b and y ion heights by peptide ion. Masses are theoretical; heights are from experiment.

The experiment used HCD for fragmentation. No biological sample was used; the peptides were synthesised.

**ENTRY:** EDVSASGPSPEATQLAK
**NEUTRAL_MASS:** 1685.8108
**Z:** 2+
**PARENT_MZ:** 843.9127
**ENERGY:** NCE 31
# m/z, relative abundance, Annotation
147.11, 22, y1
218.15, 17, y2
245.08, 84, b2
331.23, 14, y3
344.15, 26, b3
429.24, 14, y8 2+
431.18, 8, b4
459.29, 17, y4
502.21, 7, b5
521.28, 10, y10 2+
549.79, 2, y11 2+
560.34, 18, y5
589.25, 12, b6
593.31, 5, y12 2+
631.38, 20, y6
646.27, 5, b7
743.32, 4, b8
760.42, 5, y7
779.39, 2, y16 2+
857.47, 69, y8
927.41, 2, b10
944.50, 13, y9
1041.56, 79, y10
1098.58, 100, y11
1127.49, 1, b12
1185.61, 81, y12
1228.53, 1, b13
1256.65, 20, y13
1343.68, 25, y14
1356.59, 1, b14
$$$$

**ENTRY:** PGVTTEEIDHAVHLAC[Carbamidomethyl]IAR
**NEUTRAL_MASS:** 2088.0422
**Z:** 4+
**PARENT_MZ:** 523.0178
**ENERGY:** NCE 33
# m/z, relative abundance, Annotation
155.08, 68, b2
175.12, 58, y1
246.16, 8, y2
254.15, 21, b3
260.14, 5, y4 2+
352.20, 4, y6 2+
355.20, 11, b4
359.24, 14, y3
383.21, 12, y10 3+
420.73, 16, y7 2+
456.25, 8, b5
462.89, 14, b13 3+
505.78, 14, y9 2+
519.27, 69, y4
540.25, 25, b10 2+
574.31, 47, y10 2+
575.77, 34, b11 2+
578.96, 9, y15 3+
585.29, 12, b6
590.31, 100, y5
612.64, 13, y16 3+
625.31, 21, b12 2+
631.82, 38, y11 2+
664.67, 6, y18 3+
688.37, 33, y12 2+
693.84, 17, b13 2+
703.39, 61, y6
714.33, 30, b7
752.89, 32, y13 2+
817.41, 41, y14 2+
840.45, 66, y7
867.93, 30, y15 2+
918.46, 28, y16 2+
939.52, 30, y8
942.44, 17, b9
1010.56, 30, y9
1150.54, 5, b11
1249.61, 17, b12
1262.64, 9, y11
$$$$

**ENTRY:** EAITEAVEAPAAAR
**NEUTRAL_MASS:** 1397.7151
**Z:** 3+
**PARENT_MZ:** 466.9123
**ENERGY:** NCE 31
# m/z, relative abundance, Annotation
175.12, 100, y1
201.09, 11, b2
243.15, 44, y5 2+
246.16, 2, y2
278.66, 6, y6 2+
314.17, 4, b3
317.19, 4, y3
388.23, 20, y4
392.72, 1, y8 2+
415.22, 5, b4
485.28, 75, y5
544.26, 3, b5
556.32, 20, y6
615.30, 9, b6
635.34, 1, y13 2+
685.36, 19, y7
714.37, 2, b7
784.43, 2, y8
855.47, 2, y9
914.45, 2, b9
$$$$

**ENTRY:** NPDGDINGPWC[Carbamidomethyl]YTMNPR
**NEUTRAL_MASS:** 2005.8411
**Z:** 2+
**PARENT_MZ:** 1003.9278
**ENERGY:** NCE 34
# m/z, relative abundance, Annotation
175.12, 37, y1
212.10, 49, b2
272.17, 100, y2
327.13, 15, b3
384.15, 13, b4
386.21, 51, y3
499.18, 73, b5
$$$$

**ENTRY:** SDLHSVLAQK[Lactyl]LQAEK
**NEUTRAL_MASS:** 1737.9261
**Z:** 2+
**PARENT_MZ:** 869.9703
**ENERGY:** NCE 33
# m/z, relative abundance, Annotation
147.11, 70, y1
203.07, 10, b2
276.16, 22, y2
347.19, 54, y3
453.21, 81, b4
475.25, 49, y4
476.25, 18, b9 2+
540.24, 85, b5
576.31, 12, b10 2+
588.34, 48, y5
639.31, 47, b6
712.40, 52, y12 2+
752.39, 48, b7
768.94, 12, y13 2+
788.45, 33, y6
823.43, 34, b8
916.51, 30, y7
951.49, 35, b9
987.55, 70, y8
1100.63, 94, y9
1151.61, 22, b10
1199.70, 44, y10
1264.69, 12, b11
1286.73, 100, y11
$$$$

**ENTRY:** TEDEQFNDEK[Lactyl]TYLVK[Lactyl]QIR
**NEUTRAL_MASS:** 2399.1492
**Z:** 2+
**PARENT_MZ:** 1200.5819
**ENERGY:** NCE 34
# m/z, relative abundance, Annotation
175.12, 37, y1
231.10, 25, b2
288.20, 18, y2
346.12, 34, b3
416.26, 38, y3
475.17, 18, b4
603.23, 15, b5
616.38, 100, y4
715.45, 77, y5
750.29, 9, b6
828.53, 46, y6
979.36, 5, b8
991.59, 70, y7
1092.64, 84, y8
1292.76, 56, y9
1421.80, 41, y10
1536.83, 37, y11
1650.87, 57, y12
1797.94, 33, y13
$$$$

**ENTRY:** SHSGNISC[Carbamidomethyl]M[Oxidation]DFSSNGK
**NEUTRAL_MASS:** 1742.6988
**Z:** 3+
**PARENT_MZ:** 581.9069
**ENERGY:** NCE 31
# m/z, relative abundance, Annotation
147.11, 38, y1
203.11, 6, y4 2+
204.13, 29, y2
225.10, 68, b2
298.64, 15, b6 2+
312.13, 10, b3
318.18, 8, y3
342.16, 32, b7 2+
369.15, 6, b4
377.67, 4, y7 2+
405.21, 36, y4
483.19, 100, b5
492.24, 57, y5
495.69, 7, b9 2+
596.28, 70, b6
626.74, 2, b11 2+
639.31, 46, y6
683.31, 27, b7
754.34, 63, y7
901.37, 31, y8
$$$$

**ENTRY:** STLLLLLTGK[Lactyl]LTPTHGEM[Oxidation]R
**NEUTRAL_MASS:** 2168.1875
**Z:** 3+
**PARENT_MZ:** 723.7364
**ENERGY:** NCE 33
# m/z, relative abundance, Annotation
175.12, 40, y1
189.09, 31, b2
302.17, 59, b3
322.15, 16, y2
415.26, 46, b4
472.72, 21, y8 2+
508.22, 24, y4
528.34, 20, b5
629.32, 31, y10 2+
641.42, 12, b6
657.83, 42, y11 2+
708.35, 61, y12 2+
746.33, 16, y6
764.89, 63, y13 2+
821.44, 33, y14 2+
843.38, 100, y7
877.98, 26, y15 2+
944.43, 66, y8
1057.51, 38, y9
1314.65, 25, y11
1415.69, 15, y12
$$$$

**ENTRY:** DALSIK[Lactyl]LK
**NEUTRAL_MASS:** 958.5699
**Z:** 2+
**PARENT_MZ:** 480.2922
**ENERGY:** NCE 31
# m/z, relative abundance, Annotation
147.11, 18, y1
187.07, 71, b2
260.20, 15, y2
300.16, 11, b3
387.19, 3, b4
387.26, 5, y6 2+
460.31, 34, y3
573.40, 30, y4
660.43, 100, y5
700.39, 1, b6
773.51, 40, y6
813.47, 1, b7
$$$$

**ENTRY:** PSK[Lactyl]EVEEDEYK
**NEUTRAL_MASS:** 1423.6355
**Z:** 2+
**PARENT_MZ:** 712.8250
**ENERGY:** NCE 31
# m/z, relative abundance, Annotation
147.11, 100, y1
185.09, 73, b2
310.18, 96, y2
342.15, 3, y5 2+
371.68, 1, b6 2+
385.21, 42, b3
436.21, 6, b7 2+
439.22, 38, y3
493.72, 7, b8 2+
514.25, 70, b4
554.25, 47, y4
613.32, 30, b5
620.78, 13, y9 2+
639.77, 3, b10 2+
664.30, 5, y10 2+
683.29, 34, y5
742.36, 19, b6
812.33, 68, y6
871.40, 11, b7
911.40, 73, y7
986.43, 19, b8
1040.44, 94, y8
1115.47, 12, b9
1240.56, 51, y9
1327.59, 80, y10
$$$$